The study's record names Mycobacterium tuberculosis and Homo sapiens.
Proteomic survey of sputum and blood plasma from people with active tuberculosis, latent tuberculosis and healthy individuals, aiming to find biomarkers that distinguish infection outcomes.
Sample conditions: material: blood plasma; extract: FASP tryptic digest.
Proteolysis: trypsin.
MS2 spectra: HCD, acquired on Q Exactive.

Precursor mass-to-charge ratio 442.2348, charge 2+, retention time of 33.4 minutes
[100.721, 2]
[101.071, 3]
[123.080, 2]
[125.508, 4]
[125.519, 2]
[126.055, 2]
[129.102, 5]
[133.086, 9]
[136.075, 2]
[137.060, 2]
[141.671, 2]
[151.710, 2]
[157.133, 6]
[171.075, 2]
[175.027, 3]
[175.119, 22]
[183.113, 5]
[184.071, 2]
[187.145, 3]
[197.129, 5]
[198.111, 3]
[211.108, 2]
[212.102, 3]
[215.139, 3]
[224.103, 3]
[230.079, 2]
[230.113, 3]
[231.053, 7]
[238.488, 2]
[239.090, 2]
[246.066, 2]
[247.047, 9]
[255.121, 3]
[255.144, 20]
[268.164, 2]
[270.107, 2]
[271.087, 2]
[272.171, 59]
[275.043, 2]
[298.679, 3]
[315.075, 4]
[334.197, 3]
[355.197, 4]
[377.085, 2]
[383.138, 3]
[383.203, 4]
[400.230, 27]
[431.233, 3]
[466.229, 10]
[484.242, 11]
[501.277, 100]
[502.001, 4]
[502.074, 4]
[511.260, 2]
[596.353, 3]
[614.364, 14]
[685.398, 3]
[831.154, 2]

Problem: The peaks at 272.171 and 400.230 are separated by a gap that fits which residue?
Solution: The residue mass of glutamine (Q) is 128.059, which matches the gap of 128.059.

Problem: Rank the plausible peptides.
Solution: VSPAEQPR 0.90

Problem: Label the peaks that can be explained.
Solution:
- 101.07: imm(Q)
- 175.12: y1
- 255.14: y2-NH3
- 272.17: y2
- 355.20: b4
- 383.20: y3-NH3
- 400.23: y3
- 466.23: b5-H2O
- 484.24: b5
- 511.26: y4-H2O

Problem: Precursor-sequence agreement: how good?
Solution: The m/z calculates to 442.2352, so the error is -1.0 ppm.